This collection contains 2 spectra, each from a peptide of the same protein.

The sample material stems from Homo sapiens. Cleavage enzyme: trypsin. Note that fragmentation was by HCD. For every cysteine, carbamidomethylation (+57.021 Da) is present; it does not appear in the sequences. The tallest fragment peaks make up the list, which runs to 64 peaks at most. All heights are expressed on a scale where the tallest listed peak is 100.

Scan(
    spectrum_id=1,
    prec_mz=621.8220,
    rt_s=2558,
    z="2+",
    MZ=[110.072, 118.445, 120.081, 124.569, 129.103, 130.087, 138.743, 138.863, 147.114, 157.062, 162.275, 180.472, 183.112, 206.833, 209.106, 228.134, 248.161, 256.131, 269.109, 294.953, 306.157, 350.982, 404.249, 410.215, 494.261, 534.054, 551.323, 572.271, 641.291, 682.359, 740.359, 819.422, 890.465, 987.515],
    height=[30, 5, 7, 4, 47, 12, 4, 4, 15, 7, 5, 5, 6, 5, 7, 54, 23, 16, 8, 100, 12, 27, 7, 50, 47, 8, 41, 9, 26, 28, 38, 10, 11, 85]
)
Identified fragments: 147.114 y1 | 248.161 y2 | 404.249 y4 | 551.323 y5 | 682.359 y6 | 819.422 y7 | 410.215 y7^2 | 890.465 y8 | 987.515 y9 | 494.261 y9^2 | 157.062 b2 | 256.131 b3 | 129.103 y1-H2O | 130.087 y1-NH3 | 228.134 a3 | 209.106 internal-AH | 269.109 internal-HM | 306.157 internal-PAH | 641.291 internal-PAHMFG | 110.072 immonium H | 120.081 immonium F
Possible peptides: {"[+42.0106]-GGVPAHMFGVTK": "very strong"}

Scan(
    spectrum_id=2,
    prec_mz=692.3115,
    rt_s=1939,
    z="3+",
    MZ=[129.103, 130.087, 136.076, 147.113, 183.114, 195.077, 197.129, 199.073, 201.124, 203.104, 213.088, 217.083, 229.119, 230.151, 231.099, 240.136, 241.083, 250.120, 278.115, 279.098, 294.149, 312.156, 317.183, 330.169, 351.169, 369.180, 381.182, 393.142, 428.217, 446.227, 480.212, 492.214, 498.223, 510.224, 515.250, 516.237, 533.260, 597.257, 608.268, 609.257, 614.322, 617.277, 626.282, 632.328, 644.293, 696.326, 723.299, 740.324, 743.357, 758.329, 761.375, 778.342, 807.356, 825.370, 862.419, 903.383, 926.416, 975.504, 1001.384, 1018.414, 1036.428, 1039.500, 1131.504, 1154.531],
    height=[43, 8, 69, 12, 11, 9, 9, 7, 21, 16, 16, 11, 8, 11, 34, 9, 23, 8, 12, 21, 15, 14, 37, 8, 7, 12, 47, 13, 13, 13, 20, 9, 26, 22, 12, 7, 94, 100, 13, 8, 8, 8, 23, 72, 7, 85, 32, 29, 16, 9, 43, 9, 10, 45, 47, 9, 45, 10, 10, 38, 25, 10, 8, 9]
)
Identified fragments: 147.113 y1 | 294.149 y2 | 381.182 y3 | 510.224 y4 | 597.257 y5 | 696.326 y6 | 825.370 y7 | 926.416 y8 | 1039.500 y9 | 1154.531 y10 | 516.237 b4 | 644.293 b5 | 758.329 b6 | 1036.428 b8 | 129.103 y1-H2O | 130.087 y1-NH3 | 230.151 y2-CH4SO | 317.183 y3-CH4SO | 446.227 y4-CH4SO | 492.214 y4-H2O | 533.260 y5-CH4SO | 632.328 y6-CH4SO | 761.375 y7-CH4SO | 807.356 y7-H2O | 862.419 y8-CH4SO | 975.504 y9-CH4SO | 241.083 b2-H2O | 369.180 b3-H2O | 498.223 b4-H2O | 626.282 b5-H2O | 740.324 b6-H2O | 903.383 b7-H2O | 1018.414 b8-H2O | 1131.504 b9-H2O | 617.277 b10-NH3^2 | 231.099 a2 | 199.073 internal-SE-H2O | 201.124 internal-DL-CO | 217.083 internal-SE | 229.119 internal-DL | 250.120 internal-NY-CO | 278.115 internal-NY | 279.098 internal-YD | 312.156 internal-DLT-H2O | 330.169 internal-DLT | 393.142 internal-NYD | 515.250 internal-EKEQ | 136.076 immonium Y
Possible peptides: {"EEKEQNYDLTEVSESM[+15.9949]K": "very strong"}

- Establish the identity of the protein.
  Protein ecdysoneless homolog (ECD, O95905).

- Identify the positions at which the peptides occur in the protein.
  GGVPAHMFGVTK (69-80), EEKEQNYDLTEVSESMK (442-458).

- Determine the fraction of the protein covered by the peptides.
  29 of 644 residues, which is 5%.